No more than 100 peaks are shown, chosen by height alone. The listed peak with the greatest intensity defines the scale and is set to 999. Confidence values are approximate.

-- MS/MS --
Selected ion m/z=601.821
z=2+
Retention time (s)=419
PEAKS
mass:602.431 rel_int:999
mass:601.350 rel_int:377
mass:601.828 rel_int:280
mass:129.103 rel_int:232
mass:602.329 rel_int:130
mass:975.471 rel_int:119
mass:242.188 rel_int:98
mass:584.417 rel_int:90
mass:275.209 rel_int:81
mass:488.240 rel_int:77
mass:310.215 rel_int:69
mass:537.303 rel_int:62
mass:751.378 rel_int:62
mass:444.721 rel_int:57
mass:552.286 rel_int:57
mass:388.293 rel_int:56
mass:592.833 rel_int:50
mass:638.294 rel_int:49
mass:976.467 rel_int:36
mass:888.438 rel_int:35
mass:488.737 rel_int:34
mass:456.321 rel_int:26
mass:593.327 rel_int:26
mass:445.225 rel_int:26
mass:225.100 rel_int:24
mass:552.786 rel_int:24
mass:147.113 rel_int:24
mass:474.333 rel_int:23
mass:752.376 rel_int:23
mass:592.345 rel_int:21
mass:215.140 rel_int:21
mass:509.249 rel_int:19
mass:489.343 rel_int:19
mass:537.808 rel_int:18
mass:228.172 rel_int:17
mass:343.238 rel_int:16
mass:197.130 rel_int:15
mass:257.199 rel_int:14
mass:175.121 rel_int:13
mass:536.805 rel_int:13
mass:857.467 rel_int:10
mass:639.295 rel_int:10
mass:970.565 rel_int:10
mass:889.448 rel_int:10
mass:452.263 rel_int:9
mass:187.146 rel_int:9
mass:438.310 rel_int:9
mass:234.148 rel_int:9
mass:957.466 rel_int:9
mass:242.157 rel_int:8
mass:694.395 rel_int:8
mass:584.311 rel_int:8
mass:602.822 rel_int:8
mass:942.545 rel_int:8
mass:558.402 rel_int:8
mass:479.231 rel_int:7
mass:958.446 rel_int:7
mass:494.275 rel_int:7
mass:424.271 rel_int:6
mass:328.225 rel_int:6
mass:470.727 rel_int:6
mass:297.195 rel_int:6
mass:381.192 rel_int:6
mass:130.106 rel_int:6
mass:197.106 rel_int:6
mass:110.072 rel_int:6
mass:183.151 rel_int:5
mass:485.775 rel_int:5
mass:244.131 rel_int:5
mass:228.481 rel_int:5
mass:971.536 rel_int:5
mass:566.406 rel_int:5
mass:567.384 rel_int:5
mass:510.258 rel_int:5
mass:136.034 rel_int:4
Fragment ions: y1 +R = 175.121, y4 +NYG = 509.249, y5 +E = 638.294, y6 +L = 751.378, y7 +H = 888.438, y7^2 = 444.721, y8 +S = 975.471, y8^2 = 488.240, y9^2 +K = 552.286, b2 +VK = 228.172, b4 +SH = 452.263, b6 +LE = 694.395, y8-H2O = 957.466, y8-NH3 = 958.446, y8-H2O^2 = 479.231, b3-H2O = 297.195, a4 = 424.271, imm(H) = 110.072, y7^2+i = 445.225, y8^2+i = 488.737, y9^2+i = 552.786, y5+i = 639.295, y6+i = 752.376, y7+i = 889.448, y8+i = 976.467
Putative IDs:
#1 VKSHLENYGR, 99%
PTMs: none | Formula: C52H83N17O16 | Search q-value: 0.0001 | Order not fixed by the main ion series: N7-G9

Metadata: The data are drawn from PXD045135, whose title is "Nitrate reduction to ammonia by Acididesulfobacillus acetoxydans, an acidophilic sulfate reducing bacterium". Species sampled: Acididesulfobacillus acetoxydans. Sample conditions: strain: DSM 29876; material: cells; medium: anoxic basal medium with glycerol and yeast extract; time: mid-exponential phase; treatment: sulfate as electron acceptor (20 mM sulfate). Protease for the digest: trypsin. Acquisition details: instrument Orbitrap Exploris 480, fragmentation HCD.